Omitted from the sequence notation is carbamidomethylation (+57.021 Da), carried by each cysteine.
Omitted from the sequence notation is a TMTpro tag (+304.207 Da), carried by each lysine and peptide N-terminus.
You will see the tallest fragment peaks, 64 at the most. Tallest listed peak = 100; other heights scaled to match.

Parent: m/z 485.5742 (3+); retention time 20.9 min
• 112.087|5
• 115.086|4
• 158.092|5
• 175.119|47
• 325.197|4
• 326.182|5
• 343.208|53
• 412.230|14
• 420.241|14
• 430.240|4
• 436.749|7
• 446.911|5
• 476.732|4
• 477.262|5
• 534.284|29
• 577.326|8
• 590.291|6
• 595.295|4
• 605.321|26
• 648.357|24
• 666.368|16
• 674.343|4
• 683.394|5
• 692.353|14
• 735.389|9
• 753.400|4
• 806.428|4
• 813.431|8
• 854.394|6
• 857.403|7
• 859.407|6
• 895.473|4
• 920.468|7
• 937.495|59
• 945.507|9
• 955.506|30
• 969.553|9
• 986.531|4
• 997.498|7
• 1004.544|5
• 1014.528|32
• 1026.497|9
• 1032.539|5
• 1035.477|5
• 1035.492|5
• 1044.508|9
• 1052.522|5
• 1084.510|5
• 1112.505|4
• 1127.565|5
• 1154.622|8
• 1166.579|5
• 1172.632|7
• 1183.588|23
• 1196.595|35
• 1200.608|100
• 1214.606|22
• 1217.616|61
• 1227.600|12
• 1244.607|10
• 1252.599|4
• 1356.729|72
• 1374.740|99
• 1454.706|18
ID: DGGAS[Phospho]PRSPAR
Confidence: moderate
Other contenders: DGGASPRS[Phospho]PAR (very weak)
Protein's organism: Mus musculus
Neutral mass: 1453.701 Da
Annotated peaks (best match): immonium R-NH3 at 112.087, y1-NH3 at 158.092, y1 at 175.119, y3-H2O at 325.197, y3-NH3 at 326.182, y3 at 343.208, y4-H2O at 412.230, b1 at 420.241, y4 at 430.240, b2 at 477.262, b3 at 534.284, a4 at 577.326, b4 at 605.321, y6-NH3 at 666.368, b5-H3PO4 at 674.343, y6 at 683.394, y10-H3PO4 at 937.495, b8-H3PO4 at 1014.528, y10 at 1035.477, a8 at 1084.510, b8 at 1112.505, p at 1454.706

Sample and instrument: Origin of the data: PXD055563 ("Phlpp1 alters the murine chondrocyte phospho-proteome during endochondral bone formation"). Sample source (organism): Mus musculus. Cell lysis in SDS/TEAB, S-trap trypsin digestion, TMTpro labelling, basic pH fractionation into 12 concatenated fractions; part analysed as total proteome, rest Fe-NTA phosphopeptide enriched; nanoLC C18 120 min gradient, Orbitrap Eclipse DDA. The sample: material: chondrocytes; extract: phosphopeptide enriched (Fe-NTA); fraction: 07. Digestion enzyme: trypsin.